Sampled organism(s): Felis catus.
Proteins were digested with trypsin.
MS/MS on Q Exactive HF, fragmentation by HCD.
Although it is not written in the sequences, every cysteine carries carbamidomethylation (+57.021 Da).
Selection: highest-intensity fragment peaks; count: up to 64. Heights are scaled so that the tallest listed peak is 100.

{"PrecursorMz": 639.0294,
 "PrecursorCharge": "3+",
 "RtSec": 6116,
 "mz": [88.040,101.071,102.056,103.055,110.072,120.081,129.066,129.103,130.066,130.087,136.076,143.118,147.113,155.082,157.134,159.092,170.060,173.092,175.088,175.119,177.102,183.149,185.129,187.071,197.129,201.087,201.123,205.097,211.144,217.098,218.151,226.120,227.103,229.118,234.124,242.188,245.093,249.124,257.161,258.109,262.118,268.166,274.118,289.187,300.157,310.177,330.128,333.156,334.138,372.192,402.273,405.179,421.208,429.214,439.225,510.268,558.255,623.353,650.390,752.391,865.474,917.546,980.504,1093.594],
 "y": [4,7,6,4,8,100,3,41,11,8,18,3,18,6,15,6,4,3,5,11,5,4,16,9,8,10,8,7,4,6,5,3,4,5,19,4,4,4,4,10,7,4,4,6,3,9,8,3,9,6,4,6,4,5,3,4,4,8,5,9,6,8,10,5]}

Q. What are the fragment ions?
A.
| m/z | ion |
|---|---|
| 147.113 | y1 |
| 218.151 | y2 |
| 289.187 | y3 |
| 402.273 | y4 |
| 650.390 | y6 |
| 917.546 | y9 |
| 372.192 | b3 |
| 429.214 | b4 |
| 558.255 | b5 |
| 129.103 | y1-H2O |
| 130.087 | y1-NH3 |
| 201.123 | y2-NH3 |
| 197.129 | a2 |
| 258.109 | internal-GEA |
| 268.166 | internal-PGI |
| 334.138 | internal-FGE |
| 405.179 | internal-FGEA |
| 101.071 | immonium Q |
| 102.056 | immonium E |
| 120.081 | immonium F |

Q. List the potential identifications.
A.
  (-17.03)-QIFGEAIKQPGITFIAAK (confidence 0.99)
Likely also present: LALDLEIATYR (2+), giving y1 175.119, b2 185.129, y4 510.268, y5 623.353, y6 752.391, y7 865.474, y8 980.504, y9 1093.594